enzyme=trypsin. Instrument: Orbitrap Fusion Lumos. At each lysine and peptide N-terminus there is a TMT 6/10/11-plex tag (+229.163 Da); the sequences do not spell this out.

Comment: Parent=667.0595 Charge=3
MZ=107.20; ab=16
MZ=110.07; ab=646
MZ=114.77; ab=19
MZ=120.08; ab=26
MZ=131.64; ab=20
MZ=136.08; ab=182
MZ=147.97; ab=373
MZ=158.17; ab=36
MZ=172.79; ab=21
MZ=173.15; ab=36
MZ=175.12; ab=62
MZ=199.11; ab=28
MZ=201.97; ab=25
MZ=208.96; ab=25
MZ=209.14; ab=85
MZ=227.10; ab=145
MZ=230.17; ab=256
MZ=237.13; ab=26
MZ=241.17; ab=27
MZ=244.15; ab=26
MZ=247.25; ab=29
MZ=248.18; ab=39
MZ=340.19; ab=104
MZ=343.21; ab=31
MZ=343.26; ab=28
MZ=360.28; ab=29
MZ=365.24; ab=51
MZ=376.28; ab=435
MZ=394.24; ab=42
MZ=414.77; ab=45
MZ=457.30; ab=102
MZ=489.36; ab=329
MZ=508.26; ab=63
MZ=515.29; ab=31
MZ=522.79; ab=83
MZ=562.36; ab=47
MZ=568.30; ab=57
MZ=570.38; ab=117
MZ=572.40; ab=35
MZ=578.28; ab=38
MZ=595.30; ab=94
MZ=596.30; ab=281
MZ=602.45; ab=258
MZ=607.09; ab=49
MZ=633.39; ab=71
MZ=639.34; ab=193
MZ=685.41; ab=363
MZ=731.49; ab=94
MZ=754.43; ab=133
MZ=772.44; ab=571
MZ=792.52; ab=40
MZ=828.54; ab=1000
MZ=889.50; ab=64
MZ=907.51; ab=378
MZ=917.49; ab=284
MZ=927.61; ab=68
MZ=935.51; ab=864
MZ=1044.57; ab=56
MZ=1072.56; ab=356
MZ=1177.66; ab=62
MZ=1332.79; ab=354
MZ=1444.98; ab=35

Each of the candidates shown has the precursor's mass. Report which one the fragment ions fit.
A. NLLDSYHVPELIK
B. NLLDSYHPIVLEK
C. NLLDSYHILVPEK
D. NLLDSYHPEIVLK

Pick A, NLLDSYHVPELIK. For the b and y ions, the match counts are 13 for A, 8 for B, 8 for C and 9 for D.

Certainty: 0.99
Explained peaks: H immonium 110.07, Y immonium 136.08, PE-CO internal 199.11, HV-CO internal 209.14, PE internal 227.10, intact tag 230.17, HV internal 237.13, PEL internal 340.19, y1 376.28, y5²⁺ 414.77, b2 457.30, y2 489.36, b3 570.38, y3 602.45, b4 685.41, y4 731.49, b5-H2O 754.43, b5 772.44, y5 828.54, a6 907.51, b6-H2O 917.49, y6 927.61, b6 935.51, a7 1044.57, b7 1072.56